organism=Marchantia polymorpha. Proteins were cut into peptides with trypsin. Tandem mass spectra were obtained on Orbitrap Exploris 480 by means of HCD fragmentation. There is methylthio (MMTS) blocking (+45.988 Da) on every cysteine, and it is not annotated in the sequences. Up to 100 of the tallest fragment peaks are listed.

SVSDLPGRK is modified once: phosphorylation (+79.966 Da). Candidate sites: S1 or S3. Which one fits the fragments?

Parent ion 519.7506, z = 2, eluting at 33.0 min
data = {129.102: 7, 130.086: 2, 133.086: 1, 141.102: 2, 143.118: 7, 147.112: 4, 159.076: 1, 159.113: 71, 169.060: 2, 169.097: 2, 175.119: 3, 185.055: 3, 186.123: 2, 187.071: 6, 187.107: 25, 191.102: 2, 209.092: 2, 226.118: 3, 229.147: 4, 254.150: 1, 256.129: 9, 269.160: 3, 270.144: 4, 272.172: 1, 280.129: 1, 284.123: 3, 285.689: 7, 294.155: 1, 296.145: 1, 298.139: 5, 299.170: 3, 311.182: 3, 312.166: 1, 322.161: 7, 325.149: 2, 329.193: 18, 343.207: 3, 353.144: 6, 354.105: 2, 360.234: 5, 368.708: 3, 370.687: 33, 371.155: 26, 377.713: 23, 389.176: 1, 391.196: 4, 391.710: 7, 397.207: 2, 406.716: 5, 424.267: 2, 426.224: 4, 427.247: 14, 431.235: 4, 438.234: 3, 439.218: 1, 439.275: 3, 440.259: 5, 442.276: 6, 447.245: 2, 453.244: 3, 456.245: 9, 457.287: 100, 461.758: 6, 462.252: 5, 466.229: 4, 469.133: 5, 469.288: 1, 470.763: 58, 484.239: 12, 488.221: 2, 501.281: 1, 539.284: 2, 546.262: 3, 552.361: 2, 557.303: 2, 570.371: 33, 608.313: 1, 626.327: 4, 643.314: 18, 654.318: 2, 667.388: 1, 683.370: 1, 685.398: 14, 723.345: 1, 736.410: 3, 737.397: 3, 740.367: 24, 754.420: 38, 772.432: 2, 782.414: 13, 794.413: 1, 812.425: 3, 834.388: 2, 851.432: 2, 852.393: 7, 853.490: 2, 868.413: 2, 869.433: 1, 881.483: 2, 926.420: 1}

Modification at S3 explains b2 at 187.107 and y7 at 852.393; modification at S1 does not. So it is S3: SVS[+79.9663]DLPGRK.

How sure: firm, 99%
Assigned peaks: 129.102 (y1-H2O), 130.086 (y1-NH3), 147.112 (y1), 159.113 (a2), 169.097 (b2-H2O), 187.107 (b2), 229.147 (y4++), 256.129 (b3-H3PO4), 285.689 (y5++), 311.182 (PGR internal), 343.207 (y6++), 354.105 (b3), 360.234 (y3), 371.155 (b4-H3PO4), 377.713 (y7-H3PO4++), 424.267 (LPGR internal), 427.247 (y8-H3PO4++), 439.275 (y4-H2O), 440.259 (y4-NH3), 457.287 (y4), 469.133 (b4), 470.763 (parent-H3PO4++), 484.239 (b5-H3PO4), 570.371 (y5), 667.388 (y6-H2O), 685.398 (y6), 754.420 (y7-H3PO4), 794.413 (b8-H3PO4), 834.388 (y7-H2O), 852.393 (y7), 853.490 (y8-H3PO4)